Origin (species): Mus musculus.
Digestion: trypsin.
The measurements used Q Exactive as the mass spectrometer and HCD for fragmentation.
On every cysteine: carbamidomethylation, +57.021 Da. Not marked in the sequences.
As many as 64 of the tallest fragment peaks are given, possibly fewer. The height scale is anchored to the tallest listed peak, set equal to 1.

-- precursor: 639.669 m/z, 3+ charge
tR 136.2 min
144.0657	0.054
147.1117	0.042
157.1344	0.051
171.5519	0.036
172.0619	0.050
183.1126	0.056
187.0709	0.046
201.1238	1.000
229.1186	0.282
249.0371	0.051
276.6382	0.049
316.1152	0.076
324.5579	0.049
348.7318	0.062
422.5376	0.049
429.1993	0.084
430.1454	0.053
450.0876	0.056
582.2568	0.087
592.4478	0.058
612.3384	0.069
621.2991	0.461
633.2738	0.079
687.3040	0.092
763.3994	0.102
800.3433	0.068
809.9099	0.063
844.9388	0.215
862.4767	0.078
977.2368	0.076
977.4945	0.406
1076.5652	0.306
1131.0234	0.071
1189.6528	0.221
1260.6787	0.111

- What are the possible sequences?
  DLADELALVDVMEDKLK (confidence 0.99)

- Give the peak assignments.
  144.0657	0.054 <?>
147.1117	0.042 <y1>
157.1344	0.051 <?>
171.5519	0.036 <?>
172.0619	0.050 <?>
183.1126	0.056 <?>
187.0709	0.046 <internal AD>
201.1238	1.000 <a2>
229.1186	0.282 <b2>
249.0371	0.051 <?>
276.6382	0.049 <?>
316.1152	0.076 <internal ADE>
324.5579	0.049 <?>
348.7318	0.062 <?>
422.5376	0.049 <?>
429.1993	0.084 <internal LADE>
430.1454	0.053 <?>
450.0876	0.056 <?>
582.2568	0.087 <?>
592.4478	0.058 <?>
612.3384	0.069 <?>
621.2991	0.461 <?>
633.2738	0.079 <?>
687.3040	0.092 <?>
763.3994	0.102 <y6>
800.3433	0.068 <?>
809.9099	0.063 <?>
844.9388	0.215 <y15^2>
862.4767	0.078 <y7>
977.2368	0.076 <?>
977.4945	0.406 <y8>
1076.5652	0.306 <y9>
1131.0234	0.071 <?>
1189.6528	0.221 <y10>
1260.6787	0.111 <y11>

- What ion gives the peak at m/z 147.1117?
  The ion observed at m/z 147.1117 is y1. It represents the last residue (K), charge 1+.

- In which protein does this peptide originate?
  L-lactate dehydrogenase A chain (Ldha, P06151), residues 43 to 59.

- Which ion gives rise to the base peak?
  m/z 201.1238 = a2; the first 2 residues (DL), charge 1+, minus CO.

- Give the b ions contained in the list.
  b2.